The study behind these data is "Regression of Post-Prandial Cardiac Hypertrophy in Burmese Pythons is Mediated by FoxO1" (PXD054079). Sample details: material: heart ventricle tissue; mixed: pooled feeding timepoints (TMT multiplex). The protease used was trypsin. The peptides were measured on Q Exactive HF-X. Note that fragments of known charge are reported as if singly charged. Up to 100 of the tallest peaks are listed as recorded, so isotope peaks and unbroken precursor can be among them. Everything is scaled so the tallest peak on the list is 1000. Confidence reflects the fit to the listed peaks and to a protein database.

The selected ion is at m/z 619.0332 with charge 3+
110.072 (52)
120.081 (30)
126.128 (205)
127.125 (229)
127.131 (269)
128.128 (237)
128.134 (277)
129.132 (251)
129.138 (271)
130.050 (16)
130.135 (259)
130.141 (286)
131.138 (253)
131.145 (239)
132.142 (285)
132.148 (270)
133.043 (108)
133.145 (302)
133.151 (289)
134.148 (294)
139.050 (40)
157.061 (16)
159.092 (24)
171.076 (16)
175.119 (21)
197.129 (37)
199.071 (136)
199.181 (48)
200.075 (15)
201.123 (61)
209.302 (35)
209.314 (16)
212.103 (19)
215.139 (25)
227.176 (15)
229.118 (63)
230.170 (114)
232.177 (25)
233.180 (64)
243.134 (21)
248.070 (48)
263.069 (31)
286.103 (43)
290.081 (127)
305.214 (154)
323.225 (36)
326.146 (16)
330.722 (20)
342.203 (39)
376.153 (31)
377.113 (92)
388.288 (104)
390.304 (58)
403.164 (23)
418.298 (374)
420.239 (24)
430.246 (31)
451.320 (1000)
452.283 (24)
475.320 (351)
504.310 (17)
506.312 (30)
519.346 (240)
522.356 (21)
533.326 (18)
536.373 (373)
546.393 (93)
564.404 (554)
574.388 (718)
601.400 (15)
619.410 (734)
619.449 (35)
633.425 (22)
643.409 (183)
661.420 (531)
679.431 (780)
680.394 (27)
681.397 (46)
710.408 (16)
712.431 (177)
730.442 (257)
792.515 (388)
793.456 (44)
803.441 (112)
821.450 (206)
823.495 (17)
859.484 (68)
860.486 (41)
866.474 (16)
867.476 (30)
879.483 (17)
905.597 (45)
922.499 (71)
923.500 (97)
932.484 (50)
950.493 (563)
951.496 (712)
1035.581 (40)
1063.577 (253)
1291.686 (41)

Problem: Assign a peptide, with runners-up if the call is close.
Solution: [TMTpro]-LGVSC[Carbamidomethyl]EIIDLK[TMTpro]
How sure: confident, 99%
Not ruled out: none

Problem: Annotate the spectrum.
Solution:
y1 451.32
y2 564.40
y3 679.43
y4 792.52
y5 905.60
b1 418.30
b2 475.32
b3 574.39
b4 661.42
b5 821.45
b6 950.49
b7 1063.58
b9 1291.69
b4-H2O 643.41
b5-H2O 803.44
b6-H2O 932.48
a1 390.30
a3 546.39
a4 633.43
a5 793.46
a6 922.50
a7 1035.58
internal-II-CO 199.18
internal-ID-CO 201.12
internal-EI-CO 215.14
internal-II 227.18
internal-ID 229.12
internal-EI 243.13
internal-SC[Carbamidomethyl] 248.07
internal-C[Carbamidomethyl]E 290.08
internal-IID 342.20
internal-SC[Carbamidomethyl]E 377.11
internal-C[Carbamidomethyl]EI 403.16
imm. C(cam) 133.04
whole tag 305.21
reporter 126.13
reporter 127.13
reporter 127.13
reporter 128.13
reporter 128.13
reporter 129.13
reporter 129.14
reporter 130.14
reporter 130.14
reporter 131.14
reporter 131.15
reporter 132.14
reporter 132.15
reporter 133.15
reporter 133.15
reporter 134.15

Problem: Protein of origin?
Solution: 2-oxoisovalerate dehydrogenase subunit beta, mitochondrial (BCKDHB, A0A9F2R960), residues 274 to 284.